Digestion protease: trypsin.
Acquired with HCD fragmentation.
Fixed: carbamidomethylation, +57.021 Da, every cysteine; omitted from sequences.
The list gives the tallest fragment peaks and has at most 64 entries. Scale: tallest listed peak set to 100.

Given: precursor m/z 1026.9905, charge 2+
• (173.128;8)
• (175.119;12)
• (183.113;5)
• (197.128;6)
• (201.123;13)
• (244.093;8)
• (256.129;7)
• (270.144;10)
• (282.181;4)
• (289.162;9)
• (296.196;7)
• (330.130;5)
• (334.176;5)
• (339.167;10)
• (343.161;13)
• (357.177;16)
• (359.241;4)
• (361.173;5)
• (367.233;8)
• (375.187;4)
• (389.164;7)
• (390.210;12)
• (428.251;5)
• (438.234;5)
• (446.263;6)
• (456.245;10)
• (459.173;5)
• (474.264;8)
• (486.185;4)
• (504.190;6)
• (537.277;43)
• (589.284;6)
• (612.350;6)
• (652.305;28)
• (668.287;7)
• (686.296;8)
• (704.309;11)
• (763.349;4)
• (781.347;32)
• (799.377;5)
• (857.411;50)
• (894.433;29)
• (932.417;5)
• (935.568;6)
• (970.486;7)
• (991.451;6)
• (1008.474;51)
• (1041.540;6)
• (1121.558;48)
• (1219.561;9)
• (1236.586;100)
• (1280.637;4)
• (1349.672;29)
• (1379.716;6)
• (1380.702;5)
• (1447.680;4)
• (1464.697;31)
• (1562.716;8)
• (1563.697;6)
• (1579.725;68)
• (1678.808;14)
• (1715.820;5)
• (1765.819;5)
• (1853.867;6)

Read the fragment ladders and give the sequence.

For the precursor at m/z 1026.9905 in charge state 2+, the neutral mass is 2051.966 Da.

y series from the C-terminal end, starting value H2O + H+ (19.018):
y1 175.119: +156.101 = R
y2 289.162: +114.043 = N
y3 390.210: +101.048 = T
y4 537.277: +147.067 = F
y5 652.305: +115.028 = D
y6 781.347: +129.042 = E
y7 894.433: +113.086 = L/I
y8 1008.474: +114.041 = N
y9 1121.558: +113.084 = L/I
y10 1236.586: +115.028 = D
y11 1349.672: +113.086 = L/I
y12 1464.697: +115.025 = D
y13 1579.725: +115.028 = D
y ion 1765.819: +186.094 = a gap that fits W, or S + V (order open)
From the last y ion up to MH+: 287.15 = a gap that fits M + R (order open)

b series, N-terminal end first, starting from the mass of a proton (1.007):
b2 201.123: +200.116 = a gap that fits L/I + S, or T + V (order open)
b4 375.187: +174.064 = maybe S + S
b6 589.284: +214.097 = a gap that fits D + V (order open)
b7 704.309: +115.025 = D
b9 932.417: +228.108 = a gap that fits D + L/I, or E + V, or M + P (order open)

The complement of y 1765.819 lies 87.04 from b 201.123: S
The complement of y 1765.819 lies 87.02 from b 375.187: S
The complement of y 1579.725 lies 99.07 from b 375.187: V

Result: {200.116}SSVDDLDLNLEDFTNR, incomplete where a mass is shown. Read L as L or I.

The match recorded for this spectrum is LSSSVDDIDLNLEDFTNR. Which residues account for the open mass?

Gap 200.116 -> LS (200.116)
The whole peptide comes to 2051.965 Da, against 2051.966 measured.

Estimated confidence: confident
Peak annotations:
173.13	a2
175.12	y1
183.11	b2-H2O
201.12	b2
270.14	b3-H2O
289.16	y2
330.13	internal VDD
343.16	internal DLN
357.18	b4-H2O
361.17	internal SSSV
375.19	b4
389.16	internal SSVD
390.21	y3
456.25	b5-H2O
459.17	internal DDID
537.28	y4
589.28	b6
652.31	y5
686.30	b7-H2O
704.31	b7
781.35	y6
799.38	b8-H2O
894.43	y7
932.42	b9
991.45	y8-NH3
1008.47	y8
1121.56	y9
1219.56	y10-NH3
1236.59	y10
1349.67	y11
1447.68	y12-NH3
1464.70	y12
1579.73	y13
1765.82	y15